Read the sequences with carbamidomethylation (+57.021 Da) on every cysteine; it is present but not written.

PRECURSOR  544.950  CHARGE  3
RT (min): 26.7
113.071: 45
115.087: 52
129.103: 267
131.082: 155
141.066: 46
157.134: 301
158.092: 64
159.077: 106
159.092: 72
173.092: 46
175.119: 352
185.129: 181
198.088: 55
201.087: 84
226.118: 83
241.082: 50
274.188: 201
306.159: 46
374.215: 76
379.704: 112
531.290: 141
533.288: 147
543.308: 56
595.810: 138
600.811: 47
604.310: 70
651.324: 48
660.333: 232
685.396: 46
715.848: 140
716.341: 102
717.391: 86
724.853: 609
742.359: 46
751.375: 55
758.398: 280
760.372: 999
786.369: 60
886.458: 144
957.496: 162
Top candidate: IAEEETSRLTEQAR (confidence 90%)
Formula: C66H113N21O27; Bonds covered: 9 of 13; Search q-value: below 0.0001; From protein: TetR/AcrR family transcriptional regulator (OGH68_17250, A0ABY6IHS4); Residues: 92-105; Order not shown by the fragments: T6-R8, T10-E11, Q12-A13
Labelled peaks:
157.134 → a2
158.092 → y1-NH3
173.092 → internal AE-CO
175.119 → y1
185.129 → b2
201.087 → internal AE
374.215 → y3
531.290 → y9(2+)
595.810 → y10(2+)
604.310 → y5
651.324 → y11-H2O(2+)
660.333 → y11(2+)
715.848 → y12-H2O(2+)
716.341 → y12-NH3(2+)
717.391 → y6
724.853 → y12(2+)
760.372 → y13(2+)

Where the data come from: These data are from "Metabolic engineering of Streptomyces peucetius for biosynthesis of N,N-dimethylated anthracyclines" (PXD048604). The sample was taken from Streptomyces peucetius subsp. caesius. Digest: trypsin. For these measurements the instrument was Q Exactive HF and fragmentation was done by HCD.